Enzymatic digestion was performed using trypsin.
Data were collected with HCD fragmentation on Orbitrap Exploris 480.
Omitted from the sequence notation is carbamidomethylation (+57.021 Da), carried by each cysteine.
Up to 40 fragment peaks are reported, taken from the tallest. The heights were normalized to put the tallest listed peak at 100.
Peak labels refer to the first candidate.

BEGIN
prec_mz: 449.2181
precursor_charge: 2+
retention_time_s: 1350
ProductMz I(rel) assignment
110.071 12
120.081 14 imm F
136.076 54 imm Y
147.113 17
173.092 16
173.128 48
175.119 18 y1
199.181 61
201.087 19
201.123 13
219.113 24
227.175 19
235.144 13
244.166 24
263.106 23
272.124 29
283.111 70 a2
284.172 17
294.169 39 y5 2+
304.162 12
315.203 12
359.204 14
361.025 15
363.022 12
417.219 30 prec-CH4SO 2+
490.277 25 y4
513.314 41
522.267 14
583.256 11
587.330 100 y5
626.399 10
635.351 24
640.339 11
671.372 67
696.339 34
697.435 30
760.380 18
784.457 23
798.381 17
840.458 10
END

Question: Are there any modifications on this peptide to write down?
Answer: Yes. Mods: oxidation on M1.

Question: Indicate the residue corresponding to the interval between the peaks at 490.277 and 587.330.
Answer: Peak-to-peak difference 97.053; matches proline (P), residue mass 97.053.

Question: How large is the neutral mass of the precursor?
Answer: By the relation M = (m/z − 1.00728) × 2, M is 896.422 Da.

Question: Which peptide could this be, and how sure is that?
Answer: M[+15.9949]YPPAFR
Confidence: 98%

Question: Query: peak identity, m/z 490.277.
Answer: m/z: 490.277 | Ion: y4 | Description: the last 4 residues (PAFR), charge 1+